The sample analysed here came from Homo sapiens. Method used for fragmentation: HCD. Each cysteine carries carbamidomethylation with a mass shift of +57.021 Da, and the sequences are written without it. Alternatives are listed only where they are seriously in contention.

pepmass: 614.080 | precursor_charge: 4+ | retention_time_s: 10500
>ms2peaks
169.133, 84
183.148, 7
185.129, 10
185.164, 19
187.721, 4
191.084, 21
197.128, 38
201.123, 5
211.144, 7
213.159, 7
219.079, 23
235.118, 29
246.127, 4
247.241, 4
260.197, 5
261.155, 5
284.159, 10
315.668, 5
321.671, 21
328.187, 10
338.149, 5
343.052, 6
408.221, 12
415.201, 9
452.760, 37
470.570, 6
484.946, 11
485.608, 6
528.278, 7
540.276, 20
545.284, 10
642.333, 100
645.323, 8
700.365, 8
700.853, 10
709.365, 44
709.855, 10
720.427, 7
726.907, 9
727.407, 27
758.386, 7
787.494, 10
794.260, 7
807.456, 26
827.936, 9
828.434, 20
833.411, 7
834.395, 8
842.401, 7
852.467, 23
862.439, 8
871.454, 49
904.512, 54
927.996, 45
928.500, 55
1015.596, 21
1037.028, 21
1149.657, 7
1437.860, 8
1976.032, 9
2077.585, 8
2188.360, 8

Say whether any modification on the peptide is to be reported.
No, there is none to report.

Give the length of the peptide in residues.
Length: 22 residues.

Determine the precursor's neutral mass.
Using (m/z − 1.00728) × 4, the mass is 2452.291 Da.

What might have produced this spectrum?
LAPVSMLSSDFRPSLPLPHFNK [near certain, 99%]

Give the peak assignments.
185.129 b_2
261.155 y_2
284.159 PVS internal
321.671 y_5++
408.221 y_3
415.201 PVSM internal
484.946 y_12+++
545.284 y_4
642.333 y_5
726.907 y_12++
827.936 y_14++
852.467 y_7
862.439 y_15-H2O++
871.454 y_15++
927.996 y_16++
928.500 y_16++ iso1
1037.028 y_18++

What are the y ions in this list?
y2, y3, y4, y5, y7, y12, y14, y15, y16 and y18.

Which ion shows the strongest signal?
Peak m/z 642.333 -> y_5: the last 5 residues (PHFNK), charge 1+.

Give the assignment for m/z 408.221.
Peak at m/z 408.221, assigned y_3: the last 3 residues (FNK), charge 1+.